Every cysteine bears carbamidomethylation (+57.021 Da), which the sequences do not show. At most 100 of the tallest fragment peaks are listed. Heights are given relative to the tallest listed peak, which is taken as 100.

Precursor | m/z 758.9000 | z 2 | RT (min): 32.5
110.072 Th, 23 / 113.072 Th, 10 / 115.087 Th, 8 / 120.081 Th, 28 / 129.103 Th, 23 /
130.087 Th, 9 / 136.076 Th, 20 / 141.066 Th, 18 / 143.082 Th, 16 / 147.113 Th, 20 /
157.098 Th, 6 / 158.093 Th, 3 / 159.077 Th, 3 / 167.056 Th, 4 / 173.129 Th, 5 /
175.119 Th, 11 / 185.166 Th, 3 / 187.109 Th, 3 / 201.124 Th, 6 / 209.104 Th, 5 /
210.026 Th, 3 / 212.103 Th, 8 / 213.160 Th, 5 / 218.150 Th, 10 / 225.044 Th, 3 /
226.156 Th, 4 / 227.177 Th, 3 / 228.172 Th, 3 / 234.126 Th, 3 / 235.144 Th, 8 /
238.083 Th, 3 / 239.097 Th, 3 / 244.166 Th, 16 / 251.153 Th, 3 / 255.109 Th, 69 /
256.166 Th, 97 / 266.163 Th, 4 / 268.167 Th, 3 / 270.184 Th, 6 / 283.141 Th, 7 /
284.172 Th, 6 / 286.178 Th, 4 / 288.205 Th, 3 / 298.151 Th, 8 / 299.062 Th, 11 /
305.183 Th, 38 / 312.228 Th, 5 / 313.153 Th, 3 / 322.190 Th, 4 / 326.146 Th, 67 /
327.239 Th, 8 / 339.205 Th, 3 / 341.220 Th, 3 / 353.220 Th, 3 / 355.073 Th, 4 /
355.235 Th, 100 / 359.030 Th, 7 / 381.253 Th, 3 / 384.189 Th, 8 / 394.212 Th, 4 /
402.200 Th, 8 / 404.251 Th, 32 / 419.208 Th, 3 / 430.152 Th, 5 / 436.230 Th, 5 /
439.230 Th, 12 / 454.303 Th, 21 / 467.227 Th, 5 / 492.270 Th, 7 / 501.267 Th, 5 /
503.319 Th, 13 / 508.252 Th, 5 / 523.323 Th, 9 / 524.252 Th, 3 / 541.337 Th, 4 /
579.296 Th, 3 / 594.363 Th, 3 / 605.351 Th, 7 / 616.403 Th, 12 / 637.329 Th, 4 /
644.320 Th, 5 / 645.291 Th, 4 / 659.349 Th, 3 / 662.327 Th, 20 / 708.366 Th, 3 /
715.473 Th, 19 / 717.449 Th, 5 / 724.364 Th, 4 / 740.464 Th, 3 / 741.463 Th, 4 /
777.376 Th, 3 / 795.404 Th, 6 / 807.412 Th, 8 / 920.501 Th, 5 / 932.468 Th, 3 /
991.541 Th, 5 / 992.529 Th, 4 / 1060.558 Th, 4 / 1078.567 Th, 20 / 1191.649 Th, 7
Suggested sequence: [Carbamyl]-PNALSALSDLHAHK (secure, 99%)
Chemical formula: C65H105N21O21
Calculated mass: 1515.7794 Da
Bonds covered: 11 of 13
From protein: Hemoglobin subunit alpha (HBA1, P69905)
Protein positions: 78-91
Neutral mass: 1515.785 Da
Order not shown by the fragments: S8-D9, H11-A12
Labelled peaks:
y1: 147.113
y2: 284.172
y4: 492.270
y5: 605.351
y7: 807.412
y8: 920.501
y9: 991.541
y10: 1078.567
y11: 1191.649
b1: 141.066
b2: 255.109
b3: 326.146
b4: 439.230
y1-H2O: 129.103
y1-NH3: 130.087
y2-H2O: 266.163
y10-H2O: 1060.558
b2-NH3: 238.083
b5-H2O: 508.252
a1: 113.072
a3: 298.151
internal LHA: 322.190
Imm-H: 110.072

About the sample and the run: The sample under study is from Homo sapiens. Sample conditions: material: lung tissue; clinical group: adjacent non-tumor lung; method: label-free LC-MS/MS, Q Exactive, basic reversed-phase fractionation; fraction: bRPLC fraction 12. The method of fragmentation was HCD.